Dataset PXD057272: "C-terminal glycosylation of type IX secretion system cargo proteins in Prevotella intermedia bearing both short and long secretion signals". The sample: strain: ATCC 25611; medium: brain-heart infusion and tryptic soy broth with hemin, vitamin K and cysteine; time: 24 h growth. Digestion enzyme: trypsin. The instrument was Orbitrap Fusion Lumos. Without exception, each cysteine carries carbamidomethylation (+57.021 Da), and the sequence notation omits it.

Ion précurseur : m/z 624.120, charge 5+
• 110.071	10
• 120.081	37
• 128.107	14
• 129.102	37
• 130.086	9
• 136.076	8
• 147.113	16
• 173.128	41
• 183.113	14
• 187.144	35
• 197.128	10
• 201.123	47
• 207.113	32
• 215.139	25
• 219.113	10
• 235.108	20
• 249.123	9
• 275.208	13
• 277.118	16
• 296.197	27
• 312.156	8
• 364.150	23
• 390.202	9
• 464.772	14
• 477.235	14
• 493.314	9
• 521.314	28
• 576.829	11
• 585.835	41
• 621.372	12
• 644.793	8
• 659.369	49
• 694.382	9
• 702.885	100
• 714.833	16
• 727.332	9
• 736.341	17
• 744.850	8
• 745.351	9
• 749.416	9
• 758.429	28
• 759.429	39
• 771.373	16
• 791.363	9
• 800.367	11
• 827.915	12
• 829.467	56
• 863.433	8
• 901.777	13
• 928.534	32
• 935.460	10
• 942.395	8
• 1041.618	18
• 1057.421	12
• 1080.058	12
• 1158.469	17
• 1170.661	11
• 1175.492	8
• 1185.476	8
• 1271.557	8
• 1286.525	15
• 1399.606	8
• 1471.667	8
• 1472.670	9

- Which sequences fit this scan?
  VTLTDGSFHPVDSDQLSFELVAHQAFKK
Certainty: confident

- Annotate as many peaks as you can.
  immonium H = 110.071, immonium F = 120.081, y1-H2O = 129.102, y1-NH3 = 130.086, y1 = 147.113, a2 = 173.128, b2-H2O = 183.113, int(TL-CO) = 187.144, int(PV) = 197.128, b2 = 201.123, int(SF-CO) = 207.113, int(TL) = 215.139, int(AF) = 219.113, int(SF) = 235.108, int(FE-CO) = 249.123, y2 = 275.208, int(FE) = 277.118, b3-H2O = 296.197, int(PVD) = 312.156, int(SFE) = 364.150, int(FEL) = 390.202, y8 2+ = 464.772, int(LSFE) = 477.235, y4 = 493.314, y9 2+ = 521.314, y10-H2O 2+ = 576.829, y10 2+ = 585.835, y5 = 621.372, y11 2+ = 659.369, y12 2+ = 702.885, b14-H2O 2+ = 727.332, b14 2+ = 736.341, y6 = 758.429, y13 2+ = 759.429, b15-H2O 2+ = 791.363, b15 2+ = 800.367, y7 = 829.467, y8 = 928.534, y9 = 1041.618, y19 2+ = 1080.058, y10 = 1170.661, b14 = 1471.667, b14 isotope = 1472.670

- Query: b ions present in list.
  b2, b14 and b15.

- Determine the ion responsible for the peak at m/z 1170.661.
  It is y10 at m/z 1170.661: the last 10 residues (ELVAHQAFKK), charge 1+.